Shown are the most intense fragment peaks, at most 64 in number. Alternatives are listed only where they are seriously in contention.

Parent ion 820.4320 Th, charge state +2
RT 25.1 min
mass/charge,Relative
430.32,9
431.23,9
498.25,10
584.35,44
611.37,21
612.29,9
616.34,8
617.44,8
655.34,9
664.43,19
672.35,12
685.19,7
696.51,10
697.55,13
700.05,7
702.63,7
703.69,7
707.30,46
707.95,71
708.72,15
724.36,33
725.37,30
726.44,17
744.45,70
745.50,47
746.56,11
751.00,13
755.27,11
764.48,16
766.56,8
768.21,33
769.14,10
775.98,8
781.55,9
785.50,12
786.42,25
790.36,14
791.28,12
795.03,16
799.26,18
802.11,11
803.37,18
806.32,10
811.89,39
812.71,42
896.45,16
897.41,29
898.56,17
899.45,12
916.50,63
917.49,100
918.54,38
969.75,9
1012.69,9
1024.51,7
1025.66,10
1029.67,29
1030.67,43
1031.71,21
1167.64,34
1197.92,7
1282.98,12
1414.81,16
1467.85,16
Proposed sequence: LISC(+57.02)HLGN(+0.98)GASVAAIR [0.90]
Modified residues: carbamidomethylation on C4 and deamidation on N8
Mass error: -1.1 ppm
Share of listed intensity explained: 24%
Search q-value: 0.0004
Protein: Acetate kinase (ackA, A0AAC9QVB0)
Taxon: Eubacterium limosum
Matched peaks:
- y8, 744.45
- y10, 916.50
- y14 2+, 707.30
- b6, 724.36
- y11, 1029.67
- b5, 611.37
- b8, 896.45
- b7, 781.55
- b5 isotope, 612.29
- y4, 430.32
- y6, 616.34
- b10, 1024.51

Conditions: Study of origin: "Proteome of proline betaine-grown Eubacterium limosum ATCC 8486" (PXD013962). Sampled organism(s): Eubacterium limosum. Digestion protease: trypsin. Tandem mass spectra were obtained on Orbitrap Fusion. Fragments were measured at unit resolution, so match them within 0.5 m/z.